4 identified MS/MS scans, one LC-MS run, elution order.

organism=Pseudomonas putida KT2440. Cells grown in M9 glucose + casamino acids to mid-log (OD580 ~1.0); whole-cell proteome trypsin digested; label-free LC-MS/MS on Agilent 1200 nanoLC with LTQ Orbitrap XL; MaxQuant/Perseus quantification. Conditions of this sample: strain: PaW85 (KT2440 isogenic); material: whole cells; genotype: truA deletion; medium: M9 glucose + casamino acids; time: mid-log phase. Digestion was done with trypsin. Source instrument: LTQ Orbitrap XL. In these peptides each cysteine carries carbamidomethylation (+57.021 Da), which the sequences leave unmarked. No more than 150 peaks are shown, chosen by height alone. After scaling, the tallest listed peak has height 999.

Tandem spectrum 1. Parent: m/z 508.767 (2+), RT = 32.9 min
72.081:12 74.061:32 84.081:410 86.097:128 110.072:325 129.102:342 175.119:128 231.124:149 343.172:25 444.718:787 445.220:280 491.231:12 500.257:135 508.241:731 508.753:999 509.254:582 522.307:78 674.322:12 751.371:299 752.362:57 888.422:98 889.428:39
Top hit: KHNDFVTR
How sure: high, 99%
Other candidates: nothing close
Modified residues: none | Calculated mass: 1015.5199 Da
Annotation: 72.081 immonium V, 74.061 immonium T, 84.081 immonium K-NH3, 110.072 immonium H, 175.119 y1, 444.718 y7(2+), 445.220 y7(2+) M+1, 500.257 precursor-NH3(2+), 522.307 y4, 751.371 y6, 888.422 y7, 889.428 y7 M+1

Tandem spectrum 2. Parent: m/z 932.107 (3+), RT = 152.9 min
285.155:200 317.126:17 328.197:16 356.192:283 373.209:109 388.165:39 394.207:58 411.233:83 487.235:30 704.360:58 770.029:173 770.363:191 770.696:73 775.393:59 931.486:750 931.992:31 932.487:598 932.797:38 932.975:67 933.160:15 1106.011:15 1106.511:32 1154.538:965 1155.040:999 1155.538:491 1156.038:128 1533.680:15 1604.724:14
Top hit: AVNAMPPTQWSYDDSIKDAPYAPEK
How sure: fairly high, 90%
Other candidates: nothing close
Modified residues: none | Calculated mass: 2793.2956 Da
Annotation: 285.155 b3, 317.126 internal NAM, 328.197 a4, 356.192 b4, 373.209 y3, 487.235 b5, 704.360 y6, 775.393 y7, 1106.011 y19(2+), 1106.511 y19(2+) M+1, 1154.538 y20(2+), 1155.040 y20(2+) M+1, 1155.538 y20(2+) M+2, 1156.038 y20(2+) M+3

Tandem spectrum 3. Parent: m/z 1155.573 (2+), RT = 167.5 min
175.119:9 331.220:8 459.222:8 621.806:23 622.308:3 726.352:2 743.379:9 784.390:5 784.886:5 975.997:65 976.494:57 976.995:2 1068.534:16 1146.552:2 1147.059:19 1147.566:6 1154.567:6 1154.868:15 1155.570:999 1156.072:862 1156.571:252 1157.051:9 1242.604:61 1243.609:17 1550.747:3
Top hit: IMDVLGNPIDEAGPIGEEERR
How sure: fairly high, 90%
Other candidates: nothing close
Modified residues: none | Calculated mass: 2309.1322 Da
Annotation: 175.119 y1, 331.220 y2, 459.222 b4, 621.806 y11(2+), 622.308 y11(2+) M+1, 726.352 b7-NH3, 743.379 b7, 784.390 y14(2+), 784.886 y14(2+) M+1, 975.997 y18(2+), 976.494 y18(2+) M+1, 976.995 y18(2+) M+2, 1068.534 b10, 1147.059 precursor-NH3(2+), 1147.566 precursor-NH3(2+) M+1, 1155.570 precursor(2+), 1156.072 precursor(2+) M+1, 1156.571 precursor(2+) M+2, 1242.604 y11, 1243.609 y11 M+1, 1550.747 y14-NH3

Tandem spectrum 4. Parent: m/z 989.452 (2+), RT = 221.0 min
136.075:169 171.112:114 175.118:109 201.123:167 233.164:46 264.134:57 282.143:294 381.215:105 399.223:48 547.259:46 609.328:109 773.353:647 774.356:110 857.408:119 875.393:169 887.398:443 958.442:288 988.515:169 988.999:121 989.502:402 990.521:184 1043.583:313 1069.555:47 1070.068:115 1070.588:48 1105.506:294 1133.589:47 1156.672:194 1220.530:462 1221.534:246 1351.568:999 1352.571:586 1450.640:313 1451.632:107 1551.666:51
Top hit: DLPTTVMDFANPEWEGR
How sure: high, 99%
Other candidates: nothing close
Modified residues: none | Calculated mass: 1976.8938 Da
Annotation: 175.118 y1, 201.123 a2, 399.223 internal PTTV, 547.259 y4, 609.328 b6-H2O, 773.353 y6, 774.356 y6 M+1, 875.393 y15(2+), 887.398 y7, 958.442 y8, 1105.506 y9, 1220.530 y10, 1221.534 y10 M+1, 1351.568 y11, 1352.571 y11 M+1, 1450.640 y12, 1451.632 y12 M+1, 1551.666 y13